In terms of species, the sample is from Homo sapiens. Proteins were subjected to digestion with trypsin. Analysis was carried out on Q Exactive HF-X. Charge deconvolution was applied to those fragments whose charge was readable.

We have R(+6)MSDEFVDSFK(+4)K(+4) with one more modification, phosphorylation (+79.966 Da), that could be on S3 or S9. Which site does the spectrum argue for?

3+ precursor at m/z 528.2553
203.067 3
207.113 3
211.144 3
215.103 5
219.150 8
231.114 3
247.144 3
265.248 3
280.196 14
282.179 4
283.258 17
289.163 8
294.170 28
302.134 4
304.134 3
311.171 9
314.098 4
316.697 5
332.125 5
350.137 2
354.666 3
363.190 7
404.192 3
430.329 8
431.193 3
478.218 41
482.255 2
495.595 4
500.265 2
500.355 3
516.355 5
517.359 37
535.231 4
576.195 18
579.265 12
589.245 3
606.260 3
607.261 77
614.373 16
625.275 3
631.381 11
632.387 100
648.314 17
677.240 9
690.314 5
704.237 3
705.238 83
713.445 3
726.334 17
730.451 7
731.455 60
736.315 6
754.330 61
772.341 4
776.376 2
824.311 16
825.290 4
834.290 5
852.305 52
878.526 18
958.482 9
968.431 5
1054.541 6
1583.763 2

The modification is assigned to S3: R(+6)MS(ph)DEFVDSFK(+4)K(+4). The evidence from y5+ at 632.387, b5+ at 705.238 and y6+ at 731.455 fits S3 and not S9.

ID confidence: 99%
Fragment ions: y2+ +K(+4)K(+4) 283.258; y3+ +F 430.329; y4+ +S 517.359; y5+ +D 632.387; y5++ 316.697; y6+ +V 731.455; y7+ +F 878.526; b2+ +R(+6)M 294.170; b4+ +S(ph)D 576.195; b5+ +E 705.238; b6+ +F 852.305; y2-H2O+ 265.248; y5-H2O+ 614.373; y6-H2O+ 713.445; b3-H3PO4+ 363.190; b4-H3PO4+ 478.218; b5-H3PO4+ 607.261; b5-H3PO4++ 304.134; b6-H3PO4+ 754.330; b6-H2O+ 834.290; b8-H3PO4+ 968.431; a5+ 677.240; a6+ 824.311; precursor-H3PO4+++ 495.595; int(DS) 203.067; int(VD) 215.103; int(FV-CO) 219.150; int(FV) 247.144; int(FK(+4)) 280.196; int(VDS) 302.134; int(DSF-H2O) 332.125; int(DSF) 350.137; int(DSFK(+4)) 482.255